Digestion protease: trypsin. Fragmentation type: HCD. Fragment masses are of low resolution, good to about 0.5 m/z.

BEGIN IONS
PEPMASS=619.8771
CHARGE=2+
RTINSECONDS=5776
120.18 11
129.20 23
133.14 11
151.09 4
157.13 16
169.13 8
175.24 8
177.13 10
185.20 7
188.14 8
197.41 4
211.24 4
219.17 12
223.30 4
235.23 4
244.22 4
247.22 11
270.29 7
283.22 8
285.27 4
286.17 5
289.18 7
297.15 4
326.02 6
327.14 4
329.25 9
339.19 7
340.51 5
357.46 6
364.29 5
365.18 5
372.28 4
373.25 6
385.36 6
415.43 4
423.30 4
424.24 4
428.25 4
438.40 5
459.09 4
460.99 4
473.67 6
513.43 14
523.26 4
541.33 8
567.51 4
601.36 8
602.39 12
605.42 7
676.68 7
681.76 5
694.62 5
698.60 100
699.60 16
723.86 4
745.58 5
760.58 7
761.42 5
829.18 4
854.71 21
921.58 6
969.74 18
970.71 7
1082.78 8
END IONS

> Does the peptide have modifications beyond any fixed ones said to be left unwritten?
No modifications to list.

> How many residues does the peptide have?
It contains 12 residues.

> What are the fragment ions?
175.24 y1 +R
601.36 y5
698.60 y6 +P
854.71 y8 +GV
969.74 y9 +D
1082.78 y10 +L
157.13 b2 +GV
270.29 b3 +L
385.36 b4 +D
541.33 b6 +GV
372.28 y3-NH3
523.26 b6-H2O
129.20 a2
357.46 a4
513.43 a6
699.60 y6 isotope
970.71 y9 isotope

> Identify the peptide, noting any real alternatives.
GVLDGVPVLLTR
Confidence: 0.99

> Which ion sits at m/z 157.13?
The identity of the m/z 157.13 peak is b2: the first 2 residues (GV), charge 1+.

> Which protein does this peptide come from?
adenosylhomocysteine nucleosidase (DR_1451, Q9RUD6), residues 39 to 50.

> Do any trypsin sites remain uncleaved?
Missed cleavages: none.

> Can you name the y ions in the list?
y1, y5, y6, y8, y9 and y10.